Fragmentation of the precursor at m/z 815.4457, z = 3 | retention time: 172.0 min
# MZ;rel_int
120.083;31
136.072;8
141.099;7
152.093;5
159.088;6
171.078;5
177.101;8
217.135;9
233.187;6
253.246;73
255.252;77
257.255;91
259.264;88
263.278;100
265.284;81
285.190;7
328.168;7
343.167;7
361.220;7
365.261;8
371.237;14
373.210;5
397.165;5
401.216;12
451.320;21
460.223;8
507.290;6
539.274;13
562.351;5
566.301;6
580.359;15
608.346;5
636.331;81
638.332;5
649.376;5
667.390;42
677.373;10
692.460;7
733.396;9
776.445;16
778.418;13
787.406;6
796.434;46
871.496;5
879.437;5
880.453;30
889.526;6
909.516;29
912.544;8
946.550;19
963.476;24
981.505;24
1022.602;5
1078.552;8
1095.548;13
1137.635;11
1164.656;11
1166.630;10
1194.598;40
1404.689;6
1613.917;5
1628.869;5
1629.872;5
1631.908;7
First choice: [TMTpro]-MAEPFTNVLDILESEK[TMTpro] (very high, 99%)
Formula: C97[13C]14H180N20[15N]4O34S
Monoisotopic mass: 2443.3166 Da
Precursor mass error: -0.5 ppm
Intensity explained: 37%
Bond coverage: 14 of 15
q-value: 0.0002
Measured neutral mass: 2443.315 Da
Marked peaks:
- immonium F, 120.083
- y1, 451.320
- b2, 507.290
- y2-H2O, 562.351
- y2, 580.359
- a3, 608.346
- b3, 636.331
- y3-H2O, 649.376
- y3, 667.390
- b4, 733.396
- y4-H2O, 778.418
- y4, 796.434
- b5, 880.453
- y5, 909.516
- b6-H2O, 963.476
- b6, 981.505
- y6, 1022.602
- b7, 1095.548
- y7, 1137.635
- b8, 1194.598
- b10-H2O, 1404.689

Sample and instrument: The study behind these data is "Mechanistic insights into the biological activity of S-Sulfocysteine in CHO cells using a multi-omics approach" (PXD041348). Sample: Cricetulus griseus. Experimental condition: run type: fraction series; strain: CHO-K1 GS; material: cells; extract: tryptic peptides, high pH reversed-phase fraction; fraction: fraction 3. Protein digestion was performed with trypsin. Instrument of acquisition: timsTOF Pro.